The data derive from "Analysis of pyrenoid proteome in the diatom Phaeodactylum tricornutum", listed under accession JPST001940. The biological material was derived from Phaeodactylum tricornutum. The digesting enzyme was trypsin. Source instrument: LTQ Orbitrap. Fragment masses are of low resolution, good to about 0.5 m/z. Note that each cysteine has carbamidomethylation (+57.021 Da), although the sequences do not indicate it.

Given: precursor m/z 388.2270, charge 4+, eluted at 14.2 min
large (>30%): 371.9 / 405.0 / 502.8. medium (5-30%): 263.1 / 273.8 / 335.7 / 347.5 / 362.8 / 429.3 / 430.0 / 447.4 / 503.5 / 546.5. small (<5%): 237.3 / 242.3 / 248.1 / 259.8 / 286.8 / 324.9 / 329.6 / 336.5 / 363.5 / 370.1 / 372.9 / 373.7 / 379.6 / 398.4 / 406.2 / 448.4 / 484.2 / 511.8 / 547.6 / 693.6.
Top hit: VHPIVFDPKTGAIR
Est. probability: 0.99
Elemental formula: C72H116N20O18
Calculated mass: 1548.8776 Da
Precursor mass error: +0.8 ppm
Intensity explained: 81%
Bonds covered: 5 of 13
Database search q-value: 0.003
Precursor neutral mass: 1548.879 Da
Fragment annotation: 237.3 [b2]; 273.8 [b5(2+)]; 286.8 [y8(3+)]; 335.7 [y9(3+)]; 347.5 [b6(2+)]; 371.9 [y7(2+)]; 405.0 [b7(2+)]; 429.3 [y8(2+) or b4-18]; 447.4 [b4]; 448.4 [b4 iso1]; 502.8 [y9(2+)]; 546.5 [b5]; 547.6 [b5 iso1]; 693.6 [b6]